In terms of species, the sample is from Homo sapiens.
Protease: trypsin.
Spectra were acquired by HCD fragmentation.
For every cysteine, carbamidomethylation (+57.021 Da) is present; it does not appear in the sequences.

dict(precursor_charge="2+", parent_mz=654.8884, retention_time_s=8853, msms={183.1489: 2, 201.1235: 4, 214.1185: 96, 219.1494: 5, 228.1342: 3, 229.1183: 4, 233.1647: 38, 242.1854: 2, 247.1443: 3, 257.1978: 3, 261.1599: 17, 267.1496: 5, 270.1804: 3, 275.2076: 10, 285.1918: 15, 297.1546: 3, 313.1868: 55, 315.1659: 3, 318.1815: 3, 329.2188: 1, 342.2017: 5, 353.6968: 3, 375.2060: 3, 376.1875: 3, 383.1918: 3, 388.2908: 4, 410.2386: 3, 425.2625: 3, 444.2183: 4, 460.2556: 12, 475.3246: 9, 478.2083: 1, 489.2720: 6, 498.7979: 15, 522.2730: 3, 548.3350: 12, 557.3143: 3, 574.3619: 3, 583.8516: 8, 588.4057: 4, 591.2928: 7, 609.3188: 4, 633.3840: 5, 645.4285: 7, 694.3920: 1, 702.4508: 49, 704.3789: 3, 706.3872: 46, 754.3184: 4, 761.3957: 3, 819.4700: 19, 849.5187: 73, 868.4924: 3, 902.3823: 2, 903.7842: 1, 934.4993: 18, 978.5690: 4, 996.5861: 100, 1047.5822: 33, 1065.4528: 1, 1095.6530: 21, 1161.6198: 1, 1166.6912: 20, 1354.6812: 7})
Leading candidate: [+43.0058]-VAVFFGGLSIKK
Match probability: 0.99
Modifications: carbamylation on the N-terminus
Formula: C63H101N15O15
Monoisotopic mass: 1307.7602 Da
Matched intensity: 67%
Bond coverage: 10 of 11
Organism: Homo sapiens
Observed mass: 1307.762 Da
Marked peaks: 996.5861 = y9 | 214.1185 = b2 | 849.5187 = y8 | 313.1868 = b3 | 702.4508 = y7 | 1095.6530 = y10 | 1166.6912 = y11 | 498.7979 = y9(2+) | 285.1918 = a3 | 460.2556 = b4 | 548.3350 = y10(2+) | 275.2076 = y2 | 475.3246 = y4 | 583.8516 = y11(2+) | 645.4285 = y6 | 219.1494 = VF-CO internal | 201.1235 = LS internal | 388.2908 = y3 | 978.5690 = y9-H2O | 588.4057 = y5 | 425.2625 = y8(2+) | 318.1815 = AVF internal | 247.1443 = VF internal | 228.1342 = GGL internal | 257.1978 = y2-H2O | 315.1659 = GGLS internal | 242.1854 = IK internal | 329.2188 = SIK internal